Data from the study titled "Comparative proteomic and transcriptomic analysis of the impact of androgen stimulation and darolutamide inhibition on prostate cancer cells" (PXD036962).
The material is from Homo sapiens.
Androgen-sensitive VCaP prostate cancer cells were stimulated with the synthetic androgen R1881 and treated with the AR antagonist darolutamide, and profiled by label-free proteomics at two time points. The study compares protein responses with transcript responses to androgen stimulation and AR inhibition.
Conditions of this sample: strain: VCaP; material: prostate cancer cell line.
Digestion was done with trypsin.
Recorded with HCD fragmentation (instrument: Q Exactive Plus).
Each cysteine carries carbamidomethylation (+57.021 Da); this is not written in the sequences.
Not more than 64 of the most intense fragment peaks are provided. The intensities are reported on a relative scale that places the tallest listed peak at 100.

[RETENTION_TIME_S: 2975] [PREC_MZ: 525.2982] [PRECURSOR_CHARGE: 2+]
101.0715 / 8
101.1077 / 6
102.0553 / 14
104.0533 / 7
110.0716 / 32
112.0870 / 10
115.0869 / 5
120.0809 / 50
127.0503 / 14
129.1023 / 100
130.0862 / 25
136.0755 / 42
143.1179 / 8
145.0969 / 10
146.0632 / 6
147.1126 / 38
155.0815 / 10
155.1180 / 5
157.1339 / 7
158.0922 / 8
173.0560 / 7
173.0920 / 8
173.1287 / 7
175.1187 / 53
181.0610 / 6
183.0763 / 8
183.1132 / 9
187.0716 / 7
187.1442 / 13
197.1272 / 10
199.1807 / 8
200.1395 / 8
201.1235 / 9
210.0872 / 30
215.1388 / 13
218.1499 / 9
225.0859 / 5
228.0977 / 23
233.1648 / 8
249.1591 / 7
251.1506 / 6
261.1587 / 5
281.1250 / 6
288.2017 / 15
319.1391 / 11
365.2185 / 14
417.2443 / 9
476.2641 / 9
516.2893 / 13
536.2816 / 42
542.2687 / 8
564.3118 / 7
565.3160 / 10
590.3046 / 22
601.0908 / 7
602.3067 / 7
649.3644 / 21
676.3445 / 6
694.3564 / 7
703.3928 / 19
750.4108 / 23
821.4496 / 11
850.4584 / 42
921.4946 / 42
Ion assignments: y1 +R 175.1187; y4 +AVM 476.2641; y5 +N 590.3046; y6 +L 703.3928; y7 +F 850.4584; y8 +A 921.4946; b2 +KA 200.1395; y1-NH3 158.0922; b2-NH3 183.1132; a1 101.1077; p-H2O^2 516.2893; M immonium 104.0533; R-NH3 immonium 112.0870; F immonium 120.0809
Top candidate: KAFLNAVMR (0.99)
Molecular formula: C47H80N14O11S
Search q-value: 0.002
From protein: Chromodomain-helicase-DNA-binding protein 3 (CHD3, Q12873)
Location: 1418-1426
Protein's organism: Homo sapiens
Measured neutral mass: 1048.582 Da
Stretches of unproven order: A6-M8